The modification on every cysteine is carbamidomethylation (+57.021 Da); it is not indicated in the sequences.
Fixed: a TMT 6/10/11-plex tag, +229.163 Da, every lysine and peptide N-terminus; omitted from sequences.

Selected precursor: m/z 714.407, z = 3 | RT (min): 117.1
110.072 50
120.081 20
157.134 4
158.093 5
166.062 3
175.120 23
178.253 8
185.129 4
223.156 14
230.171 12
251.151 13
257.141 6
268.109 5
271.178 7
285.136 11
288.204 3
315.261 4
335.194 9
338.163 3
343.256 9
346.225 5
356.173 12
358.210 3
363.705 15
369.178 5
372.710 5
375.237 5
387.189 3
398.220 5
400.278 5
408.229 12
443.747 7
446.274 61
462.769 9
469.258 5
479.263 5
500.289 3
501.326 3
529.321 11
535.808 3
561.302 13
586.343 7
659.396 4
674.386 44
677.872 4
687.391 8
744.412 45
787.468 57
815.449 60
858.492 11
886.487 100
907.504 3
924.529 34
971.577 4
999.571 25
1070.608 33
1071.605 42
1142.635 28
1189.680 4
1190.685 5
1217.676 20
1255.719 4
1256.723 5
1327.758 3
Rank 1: LGEGTGAAIAFHLLDASIR
Est. probability: 99%
Next best: none in contention
Chemical formula: C93[13C]4H158N25[15N]O28
Monoisotopic mass: 2140.1843 Da
Matched intensity: 91%
Bonds covered: 18 of 18
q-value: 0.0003
Protein's organism: Desulfitobacterium hafniense
Observed mass: 2140.199 Da
Peak labels: 110.072 is immonium H; 120.081 is immonium F; 157.134 is internal AI-CO; 158.093 is y1-NH3; 175.120 is y1; 185.129 is internal AI; 223.156 is internal HL-CO; 230.171 is tag ion; 251.151 is internal HL; 257.141 is internal FH-CO; 271.178 is y2-NH3; 285.136 is internal FH; 288.204 is y2; 315.261 is a1; 343.256 is b1; 356.173 is internal AFH; 358.210 is y3-NH3; 375.237 is y3; 387.189 is internal LDAS; 398.220 is internal FHL; 400.278 is b2; 446.274 is y4; 462.769 is y8^2; 469.258 is internal IAFH; 479.263 is internal HLLD; 501.326 is a3; 529.321 is b3; 561.302 is y5; 586.343 is b4; 659.396 is a5; 674.386 is y6; 677.872 is b12^2; 687.391 is b5; 744.412 is b6; 787.468 is y7; 815.449 is b7; 858.492 is a8; 886.487 is b8; 907.504 is y8-NH3; 924.529 is y8; 971.577 is a9; 999.571 is b9; 1070.608 is b10; 1071.605 is y9; 1142.635 is y10; 1189.680 is a11; 1190.685 is a11 13C; 1217.676 is b11; 1255.719 is y11; 1256.723 is y11 13C

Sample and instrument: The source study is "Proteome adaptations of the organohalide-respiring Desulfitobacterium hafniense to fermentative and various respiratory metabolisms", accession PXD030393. Source species: Desulfitobacterium hafniense DCB-2. Sample details: strain: DCB-2; material: cells; extract: OFF-Gel peptide fraction; fraction: 05. Protease: trypsin. Spectra from Orbitrap Fusion Lumos, fragmentation method HCD.